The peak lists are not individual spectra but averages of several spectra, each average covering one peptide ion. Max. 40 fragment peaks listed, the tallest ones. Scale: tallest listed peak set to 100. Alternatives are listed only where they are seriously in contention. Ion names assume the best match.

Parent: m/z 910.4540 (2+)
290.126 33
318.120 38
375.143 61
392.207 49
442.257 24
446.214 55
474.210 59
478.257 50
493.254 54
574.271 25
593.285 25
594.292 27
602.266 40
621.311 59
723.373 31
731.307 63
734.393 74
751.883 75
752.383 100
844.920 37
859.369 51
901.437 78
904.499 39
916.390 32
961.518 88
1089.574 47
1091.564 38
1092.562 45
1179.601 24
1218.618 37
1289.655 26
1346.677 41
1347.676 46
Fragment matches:
290.13  a2
318.12  b2
375.14  b3
392.21  y4
446.21  a4
474.21  b4
493.25  y5
574.27  a6
602.27  b6
621.31  y6
723.37  y15^2
731.31  b7
734.39  y7
751.88  y16^2
752.38  y16^2 isotope
844.92  y17^2
859.37  b8
901.44  precursor-H2O^2
904.50  y9
916.39  b9
961.52  y10
1089.57  y11
1218.62  y12
1289.66  y13
1346.68  y14
1347.68  y14 isotope
Proposed sequence: MWGVGAEQGGILQTSTGK
Confidence: 99%
Other possibilities: nothing close
Mods: none
Molecular formula: C78H126N22O26S
Order not shown by the fragments: G10-I11, S15-K18

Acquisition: Taxon: Zea mays. The technique used to fragment the peptides was CID.